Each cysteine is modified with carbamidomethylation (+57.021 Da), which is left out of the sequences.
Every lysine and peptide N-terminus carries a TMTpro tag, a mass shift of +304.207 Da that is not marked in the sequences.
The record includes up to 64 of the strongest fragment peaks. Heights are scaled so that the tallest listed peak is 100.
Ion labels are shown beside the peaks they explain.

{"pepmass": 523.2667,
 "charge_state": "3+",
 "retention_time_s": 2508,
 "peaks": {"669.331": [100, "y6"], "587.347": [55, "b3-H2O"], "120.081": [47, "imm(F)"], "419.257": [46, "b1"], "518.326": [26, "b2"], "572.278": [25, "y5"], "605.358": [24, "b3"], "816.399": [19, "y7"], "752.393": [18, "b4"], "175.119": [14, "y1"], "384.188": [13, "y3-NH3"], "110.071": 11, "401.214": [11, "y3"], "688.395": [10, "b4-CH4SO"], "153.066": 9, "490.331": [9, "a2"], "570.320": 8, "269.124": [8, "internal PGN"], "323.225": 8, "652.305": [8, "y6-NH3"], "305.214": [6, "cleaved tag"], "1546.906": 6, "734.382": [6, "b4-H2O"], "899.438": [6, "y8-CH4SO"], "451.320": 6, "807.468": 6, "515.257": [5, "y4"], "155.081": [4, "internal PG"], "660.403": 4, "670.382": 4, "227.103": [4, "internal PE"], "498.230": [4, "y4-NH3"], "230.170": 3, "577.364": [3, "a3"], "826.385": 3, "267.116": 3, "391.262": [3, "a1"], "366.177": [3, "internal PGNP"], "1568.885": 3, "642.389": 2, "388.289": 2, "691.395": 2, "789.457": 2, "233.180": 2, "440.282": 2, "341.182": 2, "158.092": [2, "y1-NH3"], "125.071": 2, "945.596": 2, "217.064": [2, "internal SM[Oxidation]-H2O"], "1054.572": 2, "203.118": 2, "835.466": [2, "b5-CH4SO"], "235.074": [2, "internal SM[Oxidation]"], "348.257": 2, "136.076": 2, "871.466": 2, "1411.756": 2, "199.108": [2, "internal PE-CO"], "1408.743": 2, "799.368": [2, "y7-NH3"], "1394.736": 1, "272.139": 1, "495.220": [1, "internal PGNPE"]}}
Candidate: NVSM[Oxidation]FPGNPER (near certain, 99%)
Molecular formula: C61[13C]7H107N17[15N]2O21S
Share of listed intensity explained: 82%
Backbone bonds with an ion: 9 of 10
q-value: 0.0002
From protein: Solute carrier family 12 member 5 (Slc12a5, Q63633)
Protein's organism: Rattus norvegicus
Observed mass: 1566.778 Da

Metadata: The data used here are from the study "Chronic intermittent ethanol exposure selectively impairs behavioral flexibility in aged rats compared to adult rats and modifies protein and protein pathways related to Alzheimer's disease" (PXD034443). The sample was taken from Rattus norvegicus. Proteolysis: trypsin. Instrument = Q Exactive HF.